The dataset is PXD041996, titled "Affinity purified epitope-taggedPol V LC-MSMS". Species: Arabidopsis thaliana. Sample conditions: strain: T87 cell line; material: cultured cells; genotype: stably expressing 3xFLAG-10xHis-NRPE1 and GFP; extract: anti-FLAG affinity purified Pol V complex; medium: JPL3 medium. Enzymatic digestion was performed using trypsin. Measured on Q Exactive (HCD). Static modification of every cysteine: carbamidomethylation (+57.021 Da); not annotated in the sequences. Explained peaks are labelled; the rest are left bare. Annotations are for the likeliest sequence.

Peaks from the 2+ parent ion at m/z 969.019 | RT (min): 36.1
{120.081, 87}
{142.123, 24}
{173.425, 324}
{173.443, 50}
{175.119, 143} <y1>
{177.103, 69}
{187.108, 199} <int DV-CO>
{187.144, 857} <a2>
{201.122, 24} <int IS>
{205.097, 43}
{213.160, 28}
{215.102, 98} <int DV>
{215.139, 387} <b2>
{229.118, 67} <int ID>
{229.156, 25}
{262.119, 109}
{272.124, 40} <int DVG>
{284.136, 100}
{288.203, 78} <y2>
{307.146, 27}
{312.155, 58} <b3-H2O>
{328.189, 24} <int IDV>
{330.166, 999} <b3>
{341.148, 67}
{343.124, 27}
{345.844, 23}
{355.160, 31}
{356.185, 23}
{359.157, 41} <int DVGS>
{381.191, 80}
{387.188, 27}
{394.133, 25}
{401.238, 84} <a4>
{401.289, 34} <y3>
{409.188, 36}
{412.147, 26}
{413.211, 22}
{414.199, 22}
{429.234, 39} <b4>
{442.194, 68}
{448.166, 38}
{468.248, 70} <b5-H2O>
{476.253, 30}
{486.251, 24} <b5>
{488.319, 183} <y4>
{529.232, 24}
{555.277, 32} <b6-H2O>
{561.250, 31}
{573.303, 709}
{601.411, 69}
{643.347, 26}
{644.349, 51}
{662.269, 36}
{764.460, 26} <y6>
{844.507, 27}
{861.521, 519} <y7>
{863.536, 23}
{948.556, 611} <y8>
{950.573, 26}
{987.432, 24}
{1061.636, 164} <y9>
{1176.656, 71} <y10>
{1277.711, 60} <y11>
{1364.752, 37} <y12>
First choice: TIDVGSSTDISPYLSLIR (very strong)
Modified residues: none
Molecular formula: C85H141N21O30
Monoisotopic mass: 1936.0153 Da
Bond coverage: 15 of 17
Source protein: Protein RISC-INTERACTING CLEARING 3'-5' EXORIBONUCLEASE 2 (RICE2, Q9FNG3)
Residues: 21-38
Residues whose order the peaks leave open: T1-I2, Y13-L14